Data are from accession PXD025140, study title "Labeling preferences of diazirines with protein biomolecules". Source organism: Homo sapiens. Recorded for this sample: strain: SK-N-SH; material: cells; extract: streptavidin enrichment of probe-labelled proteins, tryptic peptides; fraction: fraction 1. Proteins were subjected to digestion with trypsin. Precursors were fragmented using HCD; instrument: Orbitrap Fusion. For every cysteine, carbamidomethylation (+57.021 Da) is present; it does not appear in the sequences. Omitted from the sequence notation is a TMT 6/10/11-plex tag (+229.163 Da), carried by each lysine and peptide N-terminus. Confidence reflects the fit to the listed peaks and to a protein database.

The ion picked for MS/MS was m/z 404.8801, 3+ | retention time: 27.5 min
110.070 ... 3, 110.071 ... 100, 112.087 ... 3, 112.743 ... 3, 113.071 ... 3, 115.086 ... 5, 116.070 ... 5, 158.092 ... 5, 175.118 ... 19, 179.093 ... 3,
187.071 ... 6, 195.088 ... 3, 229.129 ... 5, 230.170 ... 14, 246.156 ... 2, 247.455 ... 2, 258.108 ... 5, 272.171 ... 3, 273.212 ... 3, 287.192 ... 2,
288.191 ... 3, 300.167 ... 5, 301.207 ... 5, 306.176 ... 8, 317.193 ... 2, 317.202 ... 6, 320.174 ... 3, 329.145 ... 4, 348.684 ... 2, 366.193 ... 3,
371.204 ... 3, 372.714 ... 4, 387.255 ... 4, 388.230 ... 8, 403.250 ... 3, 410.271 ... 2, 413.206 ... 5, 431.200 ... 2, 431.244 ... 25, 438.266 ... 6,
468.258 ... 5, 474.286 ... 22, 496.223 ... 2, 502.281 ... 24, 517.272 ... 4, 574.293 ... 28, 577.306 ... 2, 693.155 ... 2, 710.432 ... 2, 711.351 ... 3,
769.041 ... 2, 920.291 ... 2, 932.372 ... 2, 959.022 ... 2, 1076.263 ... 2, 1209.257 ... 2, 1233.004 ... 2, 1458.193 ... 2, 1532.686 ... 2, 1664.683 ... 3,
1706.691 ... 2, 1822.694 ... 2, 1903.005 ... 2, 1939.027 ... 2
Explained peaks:
110.071: immonium H
112.087: immonium R-NH3
158.092: y1-NH3
175.118: y1
187.071: int(GE)
195.088: int(HG)
229.129: y2-NH3
230.170: intact tag
246.156: y2
258.108: int(GEA)
300.167: y3-NH3
317.193: y3
317.202: b1
320.174: b4(2+)
329.145: int(GEAA)
348.684: b5(2+)
371.204: y4-NH3
388.230: y4
403.250: a2
413.206: b6(2+)
431.244: b2
474.286: a3
502.281: b3
517.272: y5
574.293: y6
711.351: y7
Ranking:
1. SNAHGEAAAR | 0.99
Modifications: only the fixed ones | Calculated monoisotopic mass: 1211.6210 Da | Share of listed intensity explained: 73% | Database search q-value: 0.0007 | Protein: Nesprin-2 (SYNE2, Q8WXH0) | Termini: one end was not made by the enzyme | Order taken from the database: none